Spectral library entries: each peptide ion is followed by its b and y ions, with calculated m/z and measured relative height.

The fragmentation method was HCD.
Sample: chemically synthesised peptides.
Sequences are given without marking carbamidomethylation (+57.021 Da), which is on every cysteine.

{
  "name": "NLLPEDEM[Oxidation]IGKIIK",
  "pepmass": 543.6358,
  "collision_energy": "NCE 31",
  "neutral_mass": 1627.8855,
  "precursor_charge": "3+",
  "mz": [147.113, 228.134, 260.197, 341.218, 373.281, 531.797, 558.397, 596.318, 644.844, 671.481, 701.387, 818.517, 947.559, 1062.586, 1191.629],
  "relInt": [9, 28, 7, 20, 3, 4, 6, 4, 100, 3, 33, 2, 2, 5, 3],
  "label": ["y1", "b2", "y2", "b3", "y3", "y9++", "y5", "y10++", "y11++", "y6", "y12++", "y7", "y8", "y9", "y10"]
}

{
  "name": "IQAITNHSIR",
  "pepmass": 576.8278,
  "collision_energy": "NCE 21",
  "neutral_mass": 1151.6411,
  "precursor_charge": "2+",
  "mz": [175.119, 242.150, 288.203, 313.187, 375.235, 420.738, 426.271, 456.257, 512.294, 520.286, 527.319, 626.337, 727.385, 778.421, 840.469, 865.453, 911.506, 978.537, 1039.564],
  "relInt": [5, 56, 2, 33, 5, 5, 9, 31, 7, 38, 3, 10, 45, 4, 25, 2, 100, 4, 3],
  "label": ["y1", "b2", "y2", "b3", "y3", "y7++", "b4", "y8++", "y4", "y9++", "b5", "y5", "y6", "b7", "y7", "b8", "y8", "b9", "y9"]
}

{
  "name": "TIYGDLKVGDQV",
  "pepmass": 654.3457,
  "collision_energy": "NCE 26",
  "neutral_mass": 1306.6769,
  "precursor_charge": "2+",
  "mz": [118.086, 215.139, 246.145, 378.202, 517.262, 547.280, 550.251, 595.806, 603.822, 645.357, 663.335, 758.441, 873.468, 890.498, 930.489, 1062.547, 1093.552],
  "relInt": [1, 45, 3, 5, 3, 15, 2, 1, 1, 12, 2, 13, 8, 1, 32, 3, 100],
  "label": ["y1", "b2", "y2", "b3", "y5", "y10++", "b5", "b11++", "y11++", "y6", "b6", "y7", "y8", "b8", "y9", "b10", "y10"]
}